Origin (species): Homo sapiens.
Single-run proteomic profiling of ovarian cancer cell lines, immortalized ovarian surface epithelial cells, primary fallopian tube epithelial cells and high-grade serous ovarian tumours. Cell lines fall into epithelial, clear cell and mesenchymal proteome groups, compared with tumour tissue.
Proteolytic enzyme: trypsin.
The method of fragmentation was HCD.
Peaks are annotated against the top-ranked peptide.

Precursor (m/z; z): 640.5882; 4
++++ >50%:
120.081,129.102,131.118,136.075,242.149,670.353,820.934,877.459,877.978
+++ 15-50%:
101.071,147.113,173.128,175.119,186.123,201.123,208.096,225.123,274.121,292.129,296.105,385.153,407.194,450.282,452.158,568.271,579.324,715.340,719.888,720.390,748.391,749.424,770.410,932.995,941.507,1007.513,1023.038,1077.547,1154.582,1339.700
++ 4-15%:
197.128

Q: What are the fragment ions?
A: 175.119 -> y1 +R | 450.282 -> y3 +KF | 579.324 -> y4 +E | 749.424 -> y6 +AV | 1007.513 -> y8 +EE | 1154.582 -> y9 +F | 1339.700 -> y11 +GK | 670.353 -> y11++ | 719.888 -> y12++ +V | 770.410 -> y13++ +T | 820.934 -> y14++ +T | 941.507 -> y16++ +QL | 1023.038 -> y17++ +Y | 242.149 -> b2 +LQ | 932.995 -> y16-NH3++ | 225.123 -> b2-NH3 | 173.128 -> int(TV-CO) | 186.123 -> int(GK) | 201.123 -> int(TV) | 274.121 -> int(LC[Carbamidomethyl]) | 292.129 -> int(YQ) | 452.158 -> int(C[Carbamidomethyl]YQ) | 101.071 -> Q immonium | 120.081 -> F immonium | 136.075 -> Y immonium | 720.390 -> y12++ isotope

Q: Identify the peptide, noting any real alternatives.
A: LQLC[Carbamidomethyl]YQLTTVGKFEEAVEKFR - confident, 99%

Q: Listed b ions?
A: b2.

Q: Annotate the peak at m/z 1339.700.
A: Identity of m/z 1339.700: y11 - the last 11 residues (GKFEEAVEKFR), charge 1+.